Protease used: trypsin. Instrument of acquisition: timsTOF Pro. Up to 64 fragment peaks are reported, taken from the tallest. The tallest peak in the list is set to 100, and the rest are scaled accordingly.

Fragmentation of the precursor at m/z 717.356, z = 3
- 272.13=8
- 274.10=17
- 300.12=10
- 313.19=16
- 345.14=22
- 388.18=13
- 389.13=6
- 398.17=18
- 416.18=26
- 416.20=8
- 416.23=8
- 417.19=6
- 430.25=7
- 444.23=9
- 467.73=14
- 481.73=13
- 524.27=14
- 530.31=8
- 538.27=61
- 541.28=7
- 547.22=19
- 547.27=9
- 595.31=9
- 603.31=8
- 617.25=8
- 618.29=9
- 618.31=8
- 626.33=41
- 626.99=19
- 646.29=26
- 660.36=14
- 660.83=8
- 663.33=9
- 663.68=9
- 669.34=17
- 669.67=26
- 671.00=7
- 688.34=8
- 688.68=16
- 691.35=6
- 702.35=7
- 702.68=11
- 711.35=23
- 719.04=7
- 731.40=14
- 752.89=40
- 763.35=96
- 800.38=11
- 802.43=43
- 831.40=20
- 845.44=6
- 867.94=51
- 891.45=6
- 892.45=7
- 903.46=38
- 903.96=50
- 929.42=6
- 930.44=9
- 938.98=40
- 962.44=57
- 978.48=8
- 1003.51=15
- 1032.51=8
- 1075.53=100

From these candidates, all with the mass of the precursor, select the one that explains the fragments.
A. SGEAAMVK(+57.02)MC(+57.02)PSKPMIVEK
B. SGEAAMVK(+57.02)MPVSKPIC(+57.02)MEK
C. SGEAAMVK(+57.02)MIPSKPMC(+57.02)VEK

C
Matched b and y ions stand at 15 for A, 15 for B and 20 for C.

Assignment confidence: 85%
Other candidates: SGEAAMVKM(+57.02)IPSKPMC(+57.02)VEK 5%
Annotation, taking the likeliest candidate: 272.13 (int. EAA), 274.10 (b3), 313.19 (int. PSK), 345.14 (b4), 388.18 (a5), 389.13 (int. PMC(+57.02)), 398.17 (b5-H2O), 416.18 (b5), 416.20 (b8++), 416.23 (int. MVK(+57.02)), 430.25 (int. K(+57.02)MI), 444.23 (int. SKPM), 481.73 (b9++), 538.27 (b10++), 541.28 (int. PSKPM), 547.22 (b6), 617.25 (int. PMC(+57.02)VE), 618.29 (a7), 626.33 (y16+++), 646.29 (b7), 669.34 (y17+++), 669.67 (y17+++ 13C), 688.34 (y18+++), 688.68 (y18+++ 13C), 711.35 (precursor-H2O+++), 752.89 (y12++), 763.35 (y6), 802.43 (y13++), 831.40 (b8), 867.94 (y14++), 891.45 (y7), 903.46 (y15++), 903.96 (y15++ 13C), 938.98 (y16++), 962.44 (b9), 978.48 (y8), 1003.51 (y17++), 1075.53 (b10)